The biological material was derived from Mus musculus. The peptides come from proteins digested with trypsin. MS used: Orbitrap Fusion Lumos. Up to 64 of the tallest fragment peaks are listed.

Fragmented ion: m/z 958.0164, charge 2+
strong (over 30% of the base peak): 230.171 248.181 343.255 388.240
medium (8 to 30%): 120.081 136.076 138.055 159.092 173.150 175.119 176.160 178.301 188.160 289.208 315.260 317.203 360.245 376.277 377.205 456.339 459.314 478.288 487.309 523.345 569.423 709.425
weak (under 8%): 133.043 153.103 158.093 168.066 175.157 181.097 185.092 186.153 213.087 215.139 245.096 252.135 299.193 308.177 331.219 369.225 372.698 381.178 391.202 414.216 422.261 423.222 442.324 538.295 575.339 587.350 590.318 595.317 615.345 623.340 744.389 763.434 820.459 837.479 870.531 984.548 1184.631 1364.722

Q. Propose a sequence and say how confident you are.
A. [TMT6plex]-SAVPM[Oxidation]AEFQWFK[TMT6plex] (prob. 0.90) / [TMT6plex]-SAVP[Oxidation]MAEFQWFK[TMT6plex] (prob. 0.10)

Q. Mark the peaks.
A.
  230.171 whole tag
  388.240 b2
  459.314 a3
  487.309 b3
  317.203 b1
  376.277 y1
  360.245 a2
  159.092 imm W
  120.081 imm F
  523.345 y2
  709.425 y3
  289.208 a1
  837.479 y4
  820.459 y4-NH3
  1184.631 y7
  1364.722 y9-CH4SO
  984.548 y5

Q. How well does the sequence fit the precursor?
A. The error is +3.5 ppm relative to the theoretical m/z of 958.0130.